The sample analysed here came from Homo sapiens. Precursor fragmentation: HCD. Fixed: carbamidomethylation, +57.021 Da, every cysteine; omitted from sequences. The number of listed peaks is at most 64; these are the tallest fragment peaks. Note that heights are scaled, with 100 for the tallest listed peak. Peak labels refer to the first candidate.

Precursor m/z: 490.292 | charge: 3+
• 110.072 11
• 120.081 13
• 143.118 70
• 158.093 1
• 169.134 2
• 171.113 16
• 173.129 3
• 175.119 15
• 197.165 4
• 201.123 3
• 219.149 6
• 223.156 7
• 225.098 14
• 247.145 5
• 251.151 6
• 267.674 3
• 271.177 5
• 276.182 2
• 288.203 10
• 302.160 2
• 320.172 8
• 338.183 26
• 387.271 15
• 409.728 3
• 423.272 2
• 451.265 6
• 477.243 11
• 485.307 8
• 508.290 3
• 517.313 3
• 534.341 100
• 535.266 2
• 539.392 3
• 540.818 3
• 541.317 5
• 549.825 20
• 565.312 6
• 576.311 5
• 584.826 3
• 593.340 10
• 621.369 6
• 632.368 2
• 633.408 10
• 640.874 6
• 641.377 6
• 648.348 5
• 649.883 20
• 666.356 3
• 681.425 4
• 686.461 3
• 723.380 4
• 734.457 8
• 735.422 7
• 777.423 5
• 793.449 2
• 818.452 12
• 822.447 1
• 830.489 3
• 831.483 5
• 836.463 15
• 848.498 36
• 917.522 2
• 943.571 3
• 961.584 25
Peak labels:
175.119 → y1
288.203 → y2
387.271 → y3
534.341 → y4
267.674 → y4(2+)
633.408 → y5
734.457 → y6
848.498 → y7
961.584 → y8
549.825 → y9(2+)
593.340 → y10(2+)
649.883 → y11(2+)
171.113 → b2
508.290 → b5
621.369 → b6
735.422 → b7
836.463 → b8
158.093 → y1-NH3
271.177 → y2-NH3
517.313 → y4-NH3
830.489 → y7-H2O
943.571 → y8-H2O
540.818 → y9-H2O(2+)
541.317 → y9-NH3(2+)
584.826 → y10-NH3(2+)
640.874 → y11-H2O(2+)
818.452 → b8-H2O
409.728 → b8-H2O(2+)
917.522 → b9-H2O
143.118 → a2
173.129 → internal LS-CO
201.123 → internal LS
219.149 → internal VF-CO
223.156 → internal HI-CO
225.098 → internal SH
247.145 → internal VF
251.151 → internal HI
320.172 → internal LSH-H2O
338.183 → internal LSH
451.265 → internal ILSH
110.072 → Imm-H
120.081 → Imm-F
641.377 → y11-H2O(2+) 13C
Best hit: GILSHINTVFVLR - almost certain, 99%
Chemical formula: C68H113N19O17
Source protein: Guanylate cyclase soluble subunit beta-1 (GUCY1B1, Q02153)
Organism: Homo sapiens
Measured neutral mass: 1467.854 Da